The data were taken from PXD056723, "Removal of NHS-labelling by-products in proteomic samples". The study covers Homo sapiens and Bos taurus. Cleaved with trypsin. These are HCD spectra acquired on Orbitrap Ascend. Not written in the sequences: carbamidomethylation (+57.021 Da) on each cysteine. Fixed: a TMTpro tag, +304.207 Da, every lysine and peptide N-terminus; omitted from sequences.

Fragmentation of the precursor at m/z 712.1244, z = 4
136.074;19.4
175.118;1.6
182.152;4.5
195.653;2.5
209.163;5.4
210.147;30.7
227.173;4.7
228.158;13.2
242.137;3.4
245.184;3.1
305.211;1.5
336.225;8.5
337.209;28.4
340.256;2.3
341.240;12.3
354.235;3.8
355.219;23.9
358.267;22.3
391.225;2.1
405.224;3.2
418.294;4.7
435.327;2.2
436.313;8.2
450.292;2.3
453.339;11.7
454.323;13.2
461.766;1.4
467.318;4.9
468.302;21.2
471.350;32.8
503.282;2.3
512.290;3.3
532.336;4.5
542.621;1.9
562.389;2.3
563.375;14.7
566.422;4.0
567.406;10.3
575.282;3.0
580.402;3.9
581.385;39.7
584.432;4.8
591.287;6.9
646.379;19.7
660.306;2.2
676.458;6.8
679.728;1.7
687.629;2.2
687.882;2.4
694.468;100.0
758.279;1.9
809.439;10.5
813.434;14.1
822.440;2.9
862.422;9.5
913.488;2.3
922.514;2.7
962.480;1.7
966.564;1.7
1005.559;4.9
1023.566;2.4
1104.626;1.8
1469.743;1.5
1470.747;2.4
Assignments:
175.118 → y1+
591.287 → y5+
758.279 → y6+
862.422 → y12++
575.282 → y12+++
962.480 → y14++
418.294 → b1+
532.336 → b2+
646.379 → b3+
809.439 → b4+
922.514 → b5+
1023.566 → b6+
660.306 → y6-H3PO4+
813.434 → y12-H3PO4++
913.488 → y14-H3PO4++
1005.559 → b6-H2O+
1104.626 → b7-H2O+
687.629 → precursor-H3PO4++++
136.074 → Imm-Y
305.211 → whole tag
687.882 → precursor-H3PO4++++ 13C
Candidate peptides:
  INNYLTVPAHKLDS[Phospho]PTMSR | 0.98
Elemental formula: C110[13C]14H204N29[15N]4O38PS; Error: -6.0 ppm; Taxon: Homo sapiens; Measured neutral mass: 2844.468 Da